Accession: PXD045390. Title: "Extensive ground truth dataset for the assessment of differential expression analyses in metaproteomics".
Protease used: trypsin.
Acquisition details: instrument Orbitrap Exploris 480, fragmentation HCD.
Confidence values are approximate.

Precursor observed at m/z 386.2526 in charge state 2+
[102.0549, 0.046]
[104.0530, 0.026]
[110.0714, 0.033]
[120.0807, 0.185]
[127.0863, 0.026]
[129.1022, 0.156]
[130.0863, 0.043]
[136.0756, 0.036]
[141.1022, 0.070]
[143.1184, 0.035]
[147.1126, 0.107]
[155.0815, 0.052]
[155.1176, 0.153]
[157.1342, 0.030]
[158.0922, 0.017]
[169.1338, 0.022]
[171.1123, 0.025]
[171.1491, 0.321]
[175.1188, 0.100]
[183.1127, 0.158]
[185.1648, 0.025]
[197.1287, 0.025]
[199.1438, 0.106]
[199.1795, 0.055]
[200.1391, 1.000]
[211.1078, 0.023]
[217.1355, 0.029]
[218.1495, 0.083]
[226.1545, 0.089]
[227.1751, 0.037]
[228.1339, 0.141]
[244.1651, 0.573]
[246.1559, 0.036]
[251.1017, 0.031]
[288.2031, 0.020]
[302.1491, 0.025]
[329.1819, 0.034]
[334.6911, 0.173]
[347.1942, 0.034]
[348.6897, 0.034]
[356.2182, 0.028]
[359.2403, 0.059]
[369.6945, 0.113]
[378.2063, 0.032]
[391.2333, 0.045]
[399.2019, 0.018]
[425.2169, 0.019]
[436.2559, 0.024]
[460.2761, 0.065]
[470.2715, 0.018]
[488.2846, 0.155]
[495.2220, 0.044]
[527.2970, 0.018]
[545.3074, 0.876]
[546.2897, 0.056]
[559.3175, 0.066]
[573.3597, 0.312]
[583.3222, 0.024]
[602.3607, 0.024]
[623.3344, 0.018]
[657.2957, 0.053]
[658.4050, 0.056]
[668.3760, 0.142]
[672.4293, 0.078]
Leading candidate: VVLLEAK (high, 99%)
Modified residues: none
Elemental formula: C36H66N8O10
Theoretical neutral mass: 770.4902 Da
Precursor error: +0.6 ppm
Intensity explained: 36%
Annotation: y1 +K 147.1126, y2 +A 218.1495, y3 +E 347.1942, y4 +L 460.2761, y5 +L 573.3597, y6 +V 672.4293, b2 +VV 199.1438, y1-H2O 129.1022, y1-NH3 130.0863, y2-H2O 200.1391, y3-H2O 329.1819, a2 171.1491, imm. E 102.0549